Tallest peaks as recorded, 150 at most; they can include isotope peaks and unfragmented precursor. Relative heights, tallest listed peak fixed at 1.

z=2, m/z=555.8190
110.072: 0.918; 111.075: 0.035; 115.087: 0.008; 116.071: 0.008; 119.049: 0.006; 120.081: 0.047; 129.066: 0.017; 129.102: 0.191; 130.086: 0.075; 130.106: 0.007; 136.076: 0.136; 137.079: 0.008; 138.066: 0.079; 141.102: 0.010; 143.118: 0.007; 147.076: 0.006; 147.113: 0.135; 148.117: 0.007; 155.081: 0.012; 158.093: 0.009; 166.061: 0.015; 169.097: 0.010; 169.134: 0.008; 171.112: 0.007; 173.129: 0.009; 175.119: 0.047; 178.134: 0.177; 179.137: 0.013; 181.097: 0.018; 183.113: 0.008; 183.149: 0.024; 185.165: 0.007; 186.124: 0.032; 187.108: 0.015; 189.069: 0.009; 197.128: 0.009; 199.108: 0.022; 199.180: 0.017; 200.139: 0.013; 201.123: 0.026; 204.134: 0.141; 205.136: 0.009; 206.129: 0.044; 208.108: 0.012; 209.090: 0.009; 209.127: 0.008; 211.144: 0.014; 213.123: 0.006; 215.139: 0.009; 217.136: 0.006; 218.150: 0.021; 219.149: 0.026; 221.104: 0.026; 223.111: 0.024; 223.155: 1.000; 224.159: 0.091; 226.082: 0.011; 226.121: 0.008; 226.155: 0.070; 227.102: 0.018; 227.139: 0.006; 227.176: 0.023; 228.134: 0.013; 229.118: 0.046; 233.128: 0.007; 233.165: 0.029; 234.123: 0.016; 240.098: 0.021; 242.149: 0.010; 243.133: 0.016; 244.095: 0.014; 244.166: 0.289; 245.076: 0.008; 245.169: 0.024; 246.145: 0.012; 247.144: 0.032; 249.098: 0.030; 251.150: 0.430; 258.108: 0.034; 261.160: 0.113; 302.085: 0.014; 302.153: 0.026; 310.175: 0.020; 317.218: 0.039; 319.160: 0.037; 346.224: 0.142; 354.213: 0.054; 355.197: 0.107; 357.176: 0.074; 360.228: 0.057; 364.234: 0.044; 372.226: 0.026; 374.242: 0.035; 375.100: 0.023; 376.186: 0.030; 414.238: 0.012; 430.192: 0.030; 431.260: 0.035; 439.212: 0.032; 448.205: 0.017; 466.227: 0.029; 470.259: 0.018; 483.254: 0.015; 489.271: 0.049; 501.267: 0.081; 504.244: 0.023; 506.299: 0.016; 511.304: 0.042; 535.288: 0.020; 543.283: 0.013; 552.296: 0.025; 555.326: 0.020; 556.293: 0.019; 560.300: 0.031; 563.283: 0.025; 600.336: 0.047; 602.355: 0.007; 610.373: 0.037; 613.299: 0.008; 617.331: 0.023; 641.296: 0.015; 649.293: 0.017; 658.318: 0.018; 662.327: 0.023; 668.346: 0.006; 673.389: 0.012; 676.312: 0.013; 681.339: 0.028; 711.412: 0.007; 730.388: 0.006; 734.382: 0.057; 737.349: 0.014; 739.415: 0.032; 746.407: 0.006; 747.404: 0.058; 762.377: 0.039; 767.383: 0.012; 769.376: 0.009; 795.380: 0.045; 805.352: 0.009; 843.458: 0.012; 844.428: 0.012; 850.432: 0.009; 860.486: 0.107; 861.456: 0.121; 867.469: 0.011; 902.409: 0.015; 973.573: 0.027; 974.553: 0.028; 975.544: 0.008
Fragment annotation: 147.113: y1, 244.166: y2, 372.226: y3, 501.267: y4, 600.336: y5, 747.404: y6, 860.486: y7, 973.573: y8, 251.150: b2, 364.234: b3, 511.304: b4, 610.373: b5, 739.415: b6, 867.469: b7, 129.102: y1-H2O, 130.086: y1-NH3, 226.155: y2-H2O, 227.139: y2-NH3, 354.213: y3-H2O, 355.197: y3-NH3, 483.254: y4-H2O, 843.458: y7-NH3, 346.224: b3-H2O, 223.155: a2, 199.180: int. LL-CO, 201.123: int. VE-CO, 219.149: int. FV-CO, 227.176: int. LL, 229.118: int. VE, 233.165: int. LF-CO, 240.098: int. EQ-H2O, 247.144: int. FV, 258.108: int. EQ, 261.160: int. LF, 357.176: int. VEQ, 360.228: int. LFV, 374.242: int. LLF, 376.186: int. FVE, 489.271: int. LFVE, 504.244: int. FVEQ, 110.072: immonium H, 120.081: immonium F, 111.075: immonium H+i, 130.106: y1-H2O+i, 148.117: y1+i, 224.159: a2+i, 245.169: y2+i
Suggested sequence: HLLFVEQPK
Estimated probability: 0.85
Also possible: HILFVEQPK, probability 0.10
Modifications: none; Formula: C53H83N13O13; Calculated monoisotopic mass: 1109.6233 Da

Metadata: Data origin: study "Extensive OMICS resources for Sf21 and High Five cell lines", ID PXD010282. Organisms in this study: Spodoptera frugiperda and Trichoplusia ni. Peptides were produced with trypsin as the protease. Processing: isotope clusters collapsed and converted to charge 1; other peaks left as measured.